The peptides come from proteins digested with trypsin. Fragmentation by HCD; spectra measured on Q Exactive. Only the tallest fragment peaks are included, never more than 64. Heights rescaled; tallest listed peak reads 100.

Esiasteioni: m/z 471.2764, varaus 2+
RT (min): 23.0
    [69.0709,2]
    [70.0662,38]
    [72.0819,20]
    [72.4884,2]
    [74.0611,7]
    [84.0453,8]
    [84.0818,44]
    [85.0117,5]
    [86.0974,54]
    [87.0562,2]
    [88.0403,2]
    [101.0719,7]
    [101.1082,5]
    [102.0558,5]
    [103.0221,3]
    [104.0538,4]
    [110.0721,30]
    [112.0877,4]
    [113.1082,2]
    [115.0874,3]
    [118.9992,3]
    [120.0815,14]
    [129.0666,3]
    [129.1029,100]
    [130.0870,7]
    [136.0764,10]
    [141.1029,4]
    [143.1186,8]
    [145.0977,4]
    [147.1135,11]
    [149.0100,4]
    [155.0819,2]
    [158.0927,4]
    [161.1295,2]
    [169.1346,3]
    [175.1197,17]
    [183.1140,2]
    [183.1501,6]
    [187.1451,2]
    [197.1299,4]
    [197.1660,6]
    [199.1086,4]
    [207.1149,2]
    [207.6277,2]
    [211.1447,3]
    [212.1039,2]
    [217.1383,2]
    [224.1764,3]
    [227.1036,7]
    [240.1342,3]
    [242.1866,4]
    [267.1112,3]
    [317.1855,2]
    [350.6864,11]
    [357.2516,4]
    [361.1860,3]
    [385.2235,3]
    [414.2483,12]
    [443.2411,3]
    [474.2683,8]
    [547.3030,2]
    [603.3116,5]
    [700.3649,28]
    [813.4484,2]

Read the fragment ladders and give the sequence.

The precursor m/z of 471.2764 at charge 2+ translates to a neutral mass of 940.538 Da.

y series, reading in from the C-terminus, initial value water plus a proton (19.018):
y1 175.1197: +156.1019 = R
y? 361.1860: +186.0663 = a gap that fits W, or A + D, or E + G (order open)
y? 474.2683: +113.0823 = L/I
y? 603.3116: +129.0433 = E
y? 700.3649: +97.0533 = P
y? 813.4484: +113.0835 = L/I
From the end of the y ladder to the whole peptide (MH+): 128.10 = K

Partial sequence: KLPEL[gap 186.0663]R. Any L could be I.

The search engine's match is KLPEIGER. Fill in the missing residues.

GE weighs 186.064, for the gap of 186.0663.
Peptide mass: 940.534 Da (calculated).

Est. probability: 99%
Peak identities: 86.0974 (immonium L/I) | 84.0818 (immonium K-NH3) | 70.0662 (immonium P) | 700.3649 (y6) | 175.1197 (y1) | 350.6864 (y6++) | 474.2683 (y4) | 84.0453 (immonium E-H2O) | 603.3116 (y5) | 102.0558 (immonium E) | 101.1082 (a1) | 112.0877 (immonium R-NH3) | 242.1866 (b2) | 158.0927 (y1-NH3) | 224.1764 (b2-H2O) | 361.1860 (y3) | 813.4484 (y7)